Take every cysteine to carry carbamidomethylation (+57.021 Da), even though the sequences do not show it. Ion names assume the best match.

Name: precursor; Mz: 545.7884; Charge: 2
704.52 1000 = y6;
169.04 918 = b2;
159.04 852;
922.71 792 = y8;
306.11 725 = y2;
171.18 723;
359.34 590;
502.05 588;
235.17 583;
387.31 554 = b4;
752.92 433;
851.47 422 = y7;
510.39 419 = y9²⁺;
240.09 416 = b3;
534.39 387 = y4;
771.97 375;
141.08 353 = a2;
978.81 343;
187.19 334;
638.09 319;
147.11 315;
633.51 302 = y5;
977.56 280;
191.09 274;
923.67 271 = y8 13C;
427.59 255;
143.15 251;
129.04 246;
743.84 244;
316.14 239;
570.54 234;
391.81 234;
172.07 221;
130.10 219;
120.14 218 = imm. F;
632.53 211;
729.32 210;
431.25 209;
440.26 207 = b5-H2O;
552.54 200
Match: APAFAVIDMR
Confidence: 0.99
Error: -1.7 ppm
Matched intensity: 44%
Cleavages seen: 7 of 9
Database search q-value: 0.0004
Neutral mass: 1089.562 Da
Order taken from the database: I7-D8, M9-R10

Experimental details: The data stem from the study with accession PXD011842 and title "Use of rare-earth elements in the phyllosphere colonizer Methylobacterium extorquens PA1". The sample was taken from Methylorubrum extorquens PA1. Recorded for this sample: strain: PA1; material: bacterial cells. Peptides were produced with trypsin as the protease. The instrument was Orbitrap Fusion, and the fragmentation method was HCD. Fragment masses are of low resolution, good to about 0.5 m/z.